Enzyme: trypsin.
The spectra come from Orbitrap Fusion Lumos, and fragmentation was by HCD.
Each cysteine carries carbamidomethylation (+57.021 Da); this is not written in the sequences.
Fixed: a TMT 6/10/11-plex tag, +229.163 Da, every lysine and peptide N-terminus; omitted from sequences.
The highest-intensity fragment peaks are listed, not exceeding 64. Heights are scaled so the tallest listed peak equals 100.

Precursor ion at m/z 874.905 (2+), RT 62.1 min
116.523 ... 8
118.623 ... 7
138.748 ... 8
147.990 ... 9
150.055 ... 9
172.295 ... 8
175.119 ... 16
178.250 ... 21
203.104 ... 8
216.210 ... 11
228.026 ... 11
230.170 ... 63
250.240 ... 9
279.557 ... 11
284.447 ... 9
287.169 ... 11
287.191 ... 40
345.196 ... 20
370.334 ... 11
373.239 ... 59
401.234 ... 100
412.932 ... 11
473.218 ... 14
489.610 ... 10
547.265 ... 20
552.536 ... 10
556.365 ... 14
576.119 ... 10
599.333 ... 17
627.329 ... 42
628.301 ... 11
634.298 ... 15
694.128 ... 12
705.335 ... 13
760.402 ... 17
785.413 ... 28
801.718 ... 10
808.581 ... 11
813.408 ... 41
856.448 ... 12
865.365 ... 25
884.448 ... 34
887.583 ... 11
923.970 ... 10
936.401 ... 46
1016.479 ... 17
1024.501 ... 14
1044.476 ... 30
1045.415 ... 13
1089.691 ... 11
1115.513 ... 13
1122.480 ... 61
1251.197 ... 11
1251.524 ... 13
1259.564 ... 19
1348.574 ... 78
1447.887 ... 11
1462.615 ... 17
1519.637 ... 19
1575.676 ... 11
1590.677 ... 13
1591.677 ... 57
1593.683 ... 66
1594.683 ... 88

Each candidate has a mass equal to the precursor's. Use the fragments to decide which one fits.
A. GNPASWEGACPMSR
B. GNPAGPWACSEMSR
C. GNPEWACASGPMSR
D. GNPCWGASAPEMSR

Option C. Compare the matched b and y ions: 7 for A, 6 for B, 18 for C and 6 for D.

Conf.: near certain
Ion assignments:
y(1)	175.119
tag ion	230.170
b(1)	287.191
a(2)	373.239
b(2)	401.234
y(4)-NH3	473.218
y(5)	547.265
a(4)	599.333
b(4)	627.329
y(6)	634.298
y(7)	705.335
a(5)	785.413
b(5)	813.408
a(6)	856.448
y(8)	865.365
b(6)	884.448
y(9)	936.401
a(7)	1016.479
b(7)	1044.476
b(8)	1115.513
y(10)	1122.480
y(11)	1251.524
b(10)	1259.564
y(12)	1348.574
y(13)	1462.615